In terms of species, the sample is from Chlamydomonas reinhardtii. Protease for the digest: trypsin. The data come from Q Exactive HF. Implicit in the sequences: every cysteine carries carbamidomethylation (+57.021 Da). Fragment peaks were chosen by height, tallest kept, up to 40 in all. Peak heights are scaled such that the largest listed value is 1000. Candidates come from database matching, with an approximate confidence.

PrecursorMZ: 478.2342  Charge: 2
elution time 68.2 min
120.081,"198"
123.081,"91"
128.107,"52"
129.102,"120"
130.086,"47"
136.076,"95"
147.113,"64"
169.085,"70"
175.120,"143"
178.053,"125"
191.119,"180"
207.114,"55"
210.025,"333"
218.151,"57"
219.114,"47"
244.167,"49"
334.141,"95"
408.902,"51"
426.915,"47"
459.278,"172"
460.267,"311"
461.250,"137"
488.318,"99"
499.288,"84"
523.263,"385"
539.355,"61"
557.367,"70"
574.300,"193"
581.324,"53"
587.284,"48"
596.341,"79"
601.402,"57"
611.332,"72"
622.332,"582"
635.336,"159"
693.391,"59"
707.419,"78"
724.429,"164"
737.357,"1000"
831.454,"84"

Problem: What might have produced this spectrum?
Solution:
* AFDVSFNR (98%)

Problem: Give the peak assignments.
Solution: y1+ 175.120, y4+ 523.263, y5+ 622.332, y6+ 737.357, b2+ 219.114, b3+ 334.141, a2+ 191.119, immonium F 120.081

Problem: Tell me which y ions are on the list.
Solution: y1, y4, y5 and y6.

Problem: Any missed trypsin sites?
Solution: None present.

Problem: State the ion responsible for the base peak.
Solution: The peak at m/z 737.357 is y6+: the last 6 residues (DVSFNR), charge 1+.

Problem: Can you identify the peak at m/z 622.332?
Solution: m/z 622.332 is assigned as y5+, that is, the last 5 residues (VSFNR), charge 1+.